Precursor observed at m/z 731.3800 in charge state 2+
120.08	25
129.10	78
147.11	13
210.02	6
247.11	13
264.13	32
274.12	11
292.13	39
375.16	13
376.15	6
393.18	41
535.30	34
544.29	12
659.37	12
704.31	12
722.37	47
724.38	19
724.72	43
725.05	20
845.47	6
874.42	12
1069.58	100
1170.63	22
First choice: QYTPAELAQIAEK (90%)
Calculated mass: 1460.7511 Da
Precursor mass error: -3.9 ppm
Share of listed intensity explained: 75%
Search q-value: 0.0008
Protein: Oxidoreductase with FAD/NAD(P)-binding domain (yhiN, Q88D74)
Residues: 307-319
Neutral mass: 1460.745 Da
Order taken from the database: Q1-Y2, P4-L7, Q9-E12
Assigned peaks: y1 at 147.11; y6 at 659.37; y10 at 1069.58; y10(2+) at 535.30; y11 at 1170.63; b2 at 292.13; b3 at 393.18; b8 at 874.42; y1-H2O at 129.10; b2-H2O at 274.12; b3-H2O at 375.16; b3-NH3 at 376.15; a2 at 264.13; parent-H2O(2+) at 722.37

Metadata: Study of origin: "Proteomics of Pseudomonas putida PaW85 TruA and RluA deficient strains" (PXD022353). Organism: Pseudomonas putida KT2440. Sample conditions: strain: PaW85 (KT2440 isogenic); material: whole cells; genotype: truA deletion; medium: M9 glucose + casamino acids; time: mid-log phase. Digested with trypsin. Source instrument: LTQ Orbitrap XL.